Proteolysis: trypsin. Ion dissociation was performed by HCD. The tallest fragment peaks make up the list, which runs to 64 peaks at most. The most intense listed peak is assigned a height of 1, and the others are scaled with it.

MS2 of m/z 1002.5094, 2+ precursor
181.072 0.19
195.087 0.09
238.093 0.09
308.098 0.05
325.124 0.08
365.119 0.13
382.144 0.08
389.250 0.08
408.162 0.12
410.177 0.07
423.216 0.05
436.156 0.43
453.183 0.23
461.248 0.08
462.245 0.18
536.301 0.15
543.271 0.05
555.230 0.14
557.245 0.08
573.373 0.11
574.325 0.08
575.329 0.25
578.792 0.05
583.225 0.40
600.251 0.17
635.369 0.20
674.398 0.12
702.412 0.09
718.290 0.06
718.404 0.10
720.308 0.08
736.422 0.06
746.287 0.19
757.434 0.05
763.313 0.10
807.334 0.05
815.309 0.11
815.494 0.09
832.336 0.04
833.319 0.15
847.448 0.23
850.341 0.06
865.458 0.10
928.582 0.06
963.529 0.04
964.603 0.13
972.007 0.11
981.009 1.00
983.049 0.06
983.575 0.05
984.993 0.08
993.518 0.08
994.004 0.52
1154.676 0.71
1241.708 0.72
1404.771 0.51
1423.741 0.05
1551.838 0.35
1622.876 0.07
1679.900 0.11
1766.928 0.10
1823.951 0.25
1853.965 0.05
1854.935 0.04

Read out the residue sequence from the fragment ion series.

Precursor (2+) at m/z 1002.5094: neutral mass 2003.004 Da.

Take water plus a proton (19.018) as the start and read the y series from the C-terminus:
y(n) 389.250: +370.232 = a gap of unknown composition
y(n) 573.373: +184.123 = maybe A + L/I; order not shown
y(n) 702.412: +129.039 = E
y(n) 815.494: +113.082 = L/I
y(n) 928.582: +113.088 = L/I
y(n) 1154.676: +226.094 = maybe E + P; order not shown
y(n) 1241.708: +87.032 = S
y(n) 1404.771: +163.063 = Y
y(n) 1551.838: +147.067 = F
y(n) 1622.876: +71.038 = A
y(n) 1679.900: +57.024 = G
y(n) 1766.928: +87.028 = S
y(n) 1823.951: +57.023 = G
Going from the last y ion to the whole peptide (MH+): 180.06 = H with the terminal +43.01

With a proton (1.007) as the starting point, the b ladder from the N-terminus reads:
b1 181.072: +180.065 = H with the terminal +43.01
b2 238.093: +57.021 = G
b3 325.124: +87.031 = S
b4 382.144: +57.020 = G
b5 453.183: +71.039 = A
b6 600.251: +147.068 = F
b7 763.313: +163.062 = Y
b8 850.341: +87.028 = S

Reading, N- to C-terminus: [+43.0058]-HGSGAFYS[226.094 Da]LLE[184.123 Da][370.232 Da] (unresolved stretches are given as masses). L = Leu or Ile.

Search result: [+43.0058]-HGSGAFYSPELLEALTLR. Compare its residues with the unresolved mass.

PE weighs 226.095, for the gap of 226.094.
AL weighs 184.121, for the gap of 184.123.
TLR weighs 370.233, for the gap of 370.232.
Calculated mass 2003.011 Da; observed 2003.004 Da.

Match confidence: confident
Peak assignments: {"b1": 181.072, "b2": 238.093, "b3": 325.124, "b4": 382.144, "y3": 389.250, "b5": 453.183, "y5": 573.373, "b6": 600.251, "y6": 702.412, "b7": 763.313, "y7": 815.494, "b8-H2O": 832.336, "b8": 850.341, "y8": 928.582, "p-NH3++": 994.004, "y10": 1154.676, "y11": 1241.708, "y12": 1404.771, "y13": 1551.838, "y14": 1622.876, "y15": 1679.900, "y16": 1766.928, "y17": 1823.951}